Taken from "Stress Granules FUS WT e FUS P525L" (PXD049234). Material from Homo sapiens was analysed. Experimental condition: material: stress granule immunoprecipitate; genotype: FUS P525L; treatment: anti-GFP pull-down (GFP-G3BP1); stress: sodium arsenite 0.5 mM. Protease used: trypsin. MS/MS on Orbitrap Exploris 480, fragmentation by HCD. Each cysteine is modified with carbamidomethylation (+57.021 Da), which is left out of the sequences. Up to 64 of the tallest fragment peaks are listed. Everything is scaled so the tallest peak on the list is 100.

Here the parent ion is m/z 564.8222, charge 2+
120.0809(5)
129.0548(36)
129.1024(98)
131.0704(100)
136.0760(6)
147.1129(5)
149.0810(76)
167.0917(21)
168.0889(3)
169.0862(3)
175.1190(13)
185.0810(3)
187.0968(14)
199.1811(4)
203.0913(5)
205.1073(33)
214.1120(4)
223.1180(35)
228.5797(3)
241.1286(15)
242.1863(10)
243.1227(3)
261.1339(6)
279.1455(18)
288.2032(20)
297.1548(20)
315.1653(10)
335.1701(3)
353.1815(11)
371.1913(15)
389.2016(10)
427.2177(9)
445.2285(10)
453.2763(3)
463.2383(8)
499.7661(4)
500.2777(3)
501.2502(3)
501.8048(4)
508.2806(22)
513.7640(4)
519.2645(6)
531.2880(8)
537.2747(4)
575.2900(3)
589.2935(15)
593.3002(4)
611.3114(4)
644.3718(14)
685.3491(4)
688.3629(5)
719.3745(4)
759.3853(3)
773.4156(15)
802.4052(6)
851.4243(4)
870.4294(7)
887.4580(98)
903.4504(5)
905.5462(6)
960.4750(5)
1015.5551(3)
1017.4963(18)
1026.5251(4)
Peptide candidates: {"LKNELNELR": 0.99}
Modified residues: none
Chemical formula: C48H85N15O16
Calculated monoisotopic mass: 1127.6299 Da
Precursor error: -0.0 ppm
Bonds covered: 7 of 8
Precursor neutral mass: 1127.630 Da
Peak annotations: 175.12 = y1; 242.19 = b2; 288.20 = y2; 499.77 = y8-NH3++; 508.28 = y8++; 531.29 = y4; 644.37 = y5; 773.42 = y6; 870.43 = y7-NH3; 887.46 = y7; 1015.56 = y8